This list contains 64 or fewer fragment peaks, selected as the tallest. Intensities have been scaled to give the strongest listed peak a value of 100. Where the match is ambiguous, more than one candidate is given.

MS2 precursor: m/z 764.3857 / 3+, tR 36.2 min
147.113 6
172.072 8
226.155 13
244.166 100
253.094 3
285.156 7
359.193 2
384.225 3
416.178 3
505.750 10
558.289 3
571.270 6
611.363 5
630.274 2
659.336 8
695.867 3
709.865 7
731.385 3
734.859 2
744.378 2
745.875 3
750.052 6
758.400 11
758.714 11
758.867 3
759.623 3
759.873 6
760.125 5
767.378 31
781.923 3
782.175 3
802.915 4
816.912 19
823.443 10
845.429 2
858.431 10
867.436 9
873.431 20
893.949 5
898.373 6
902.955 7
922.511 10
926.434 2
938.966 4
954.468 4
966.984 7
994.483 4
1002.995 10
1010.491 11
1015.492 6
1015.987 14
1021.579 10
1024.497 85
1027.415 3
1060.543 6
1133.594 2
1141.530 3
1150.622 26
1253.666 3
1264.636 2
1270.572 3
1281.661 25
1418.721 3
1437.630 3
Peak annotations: y_1 = 147.113; b_1 = 172.072; y_2-H2O = 226.155; y_2 = 244.166; internal HD = 253.094; b_2 = 285.156; y_3 = 359.193; b_3 = 384.225; internal TAQD = 416.178; y_9^2+ = 505.750; y_5 = 558.289; y_10^2+ = 571.270; b_5 = 611.363; y_6 = 659.336; b_12^2+ = 709.865; y_13^2+ = 734.859; y_7 = 758.400; precursor-NH3^3+ = 758.714; b_13-NH3^2+ = 758.867; b_13^2+ = 767.378; b_14^2+ = 816.912; b_7 = 823.443; b_15-H2O^2+ = 858.431; b_15^2+ = 867.436; y_8 = 873.431; b_16-H2O^2+ = 893.949; b_16^2+ = 902.955; b_8 = 922.511; y_17^2+ = 954.468; b_17^2+ = 966.984; y_9 = 1010.491; b_18-H2O^2+ = 1015.492; b_18-NH3^2+ = 1015.987; b_9 = 1021.579; b_18^2+ = 1024.497; y_19^2+ = 1060.543; b_10-NH3 = 1133.594; y_10 = 1141.530; b_10 = 1150.622; a_11 = 1253.666; b_11-NH3 = 1264.636; y_11 = 1270.572; b_11 = 1281.661; b_12 = 1418.721
Possible peptides:
1) (+43.01)-QLVARPDVVEMHDVTAQDPK (probable, 90%)
Modified residues: carbamylation on the N-terminus
Molecular formula: C97H159N29O33S
Precursor error: -1.0 ppm
Matched intensity: 88%
Bond coverage: 17 of 19
Order taken from the database: A4-R5, P6-D7

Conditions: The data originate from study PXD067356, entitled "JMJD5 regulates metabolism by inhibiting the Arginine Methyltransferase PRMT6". Species in the dataset: Homo sapiens and Mus musculus. The sample: genotype: JMJD5 catalytically dead mutant. Cleavage enzyme: trypsin. The spectra come from Orbitrap Fusion Lumos, and fragmentation was by HCD.